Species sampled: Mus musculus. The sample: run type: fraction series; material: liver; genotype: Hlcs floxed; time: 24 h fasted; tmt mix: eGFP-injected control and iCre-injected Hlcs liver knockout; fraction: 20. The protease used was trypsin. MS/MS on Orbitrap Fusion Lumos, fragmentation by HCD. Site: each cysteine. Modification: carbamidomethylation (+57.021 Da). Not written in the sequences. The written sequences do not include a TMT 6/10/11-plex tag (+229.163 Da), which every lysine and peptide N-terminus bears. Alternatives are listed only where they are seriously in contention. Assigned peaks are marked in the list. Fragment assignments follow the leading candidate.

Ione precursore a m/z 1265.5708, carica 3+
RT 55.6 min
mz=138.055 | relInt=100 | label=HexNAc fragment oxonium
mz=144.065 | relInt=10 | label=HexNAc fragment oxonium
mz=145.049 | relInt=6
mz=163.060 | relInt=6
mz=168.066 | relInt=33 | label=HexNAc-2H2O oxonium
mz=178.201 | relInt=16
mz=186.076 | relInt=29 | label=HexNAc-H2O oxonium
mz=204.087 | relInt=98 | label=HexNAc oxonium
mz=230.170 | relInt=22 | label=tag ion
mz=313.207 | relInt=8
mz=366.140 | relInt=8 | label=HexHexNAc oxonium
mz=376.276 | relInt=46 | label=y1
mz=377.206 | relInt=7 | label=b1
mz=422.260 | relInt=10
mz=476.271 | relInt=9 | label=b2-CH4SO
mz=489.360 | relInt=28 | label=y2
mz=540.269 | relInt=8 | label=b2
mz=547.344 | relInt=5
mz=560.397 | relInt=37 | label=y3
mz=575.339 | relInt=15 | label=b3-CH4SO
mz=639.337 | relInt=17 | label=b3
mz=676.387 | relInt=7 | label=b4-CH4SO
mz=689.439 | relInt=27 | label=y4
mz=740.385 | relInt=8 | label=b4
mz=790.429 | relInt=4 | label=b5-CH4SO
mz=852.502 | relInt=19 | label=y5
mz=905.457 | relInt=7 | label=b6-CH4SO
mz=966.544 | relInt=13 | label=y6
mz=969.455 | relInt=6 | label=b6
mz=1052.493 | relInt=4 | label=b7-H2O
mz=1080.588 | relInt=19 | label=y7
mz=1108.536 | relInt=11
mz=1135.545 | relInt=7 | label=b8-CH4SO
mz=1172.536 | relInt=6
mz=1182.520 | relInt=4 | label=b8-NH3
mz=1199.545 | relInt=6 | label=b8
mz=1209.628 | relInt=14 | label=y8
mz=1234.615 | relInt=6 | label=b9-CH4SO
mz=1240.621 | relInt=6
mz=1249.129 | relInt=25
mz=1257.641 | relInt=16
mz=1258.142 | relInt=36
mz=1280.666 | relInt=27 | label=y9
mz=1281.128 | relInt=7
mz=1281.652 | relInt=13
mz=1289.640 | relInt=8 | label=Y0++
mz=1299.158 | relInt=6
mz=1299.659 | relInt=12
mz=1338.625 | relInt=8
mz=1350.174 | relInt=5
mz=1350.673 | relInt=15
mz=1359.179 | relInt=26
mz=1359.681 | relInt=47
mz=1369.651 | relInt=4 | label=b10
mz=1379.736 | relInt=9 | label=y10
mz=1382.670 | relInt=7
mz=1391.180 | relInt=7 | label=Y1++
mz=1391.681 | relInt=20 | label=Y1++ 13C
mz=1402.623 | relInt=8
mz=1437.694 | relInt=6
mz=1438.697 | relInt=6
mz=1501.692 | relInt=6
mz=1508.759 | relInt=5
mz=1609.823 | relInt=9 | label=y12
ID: M[Oxidation]YVTN[Glycan:HexNAc2Hex5]DTEVAENNYEALK - 90%
Theoretical neutral mass: 3793.6903 Da | Mass error: +0.1 ppm | Explained intensity: 68% | Bonds covered: 15 of 17 | Taxon: Mus musculus | Precursor neutral mass: 3793.691 Da | Stretches of unproven order: N5-D6, T7-E8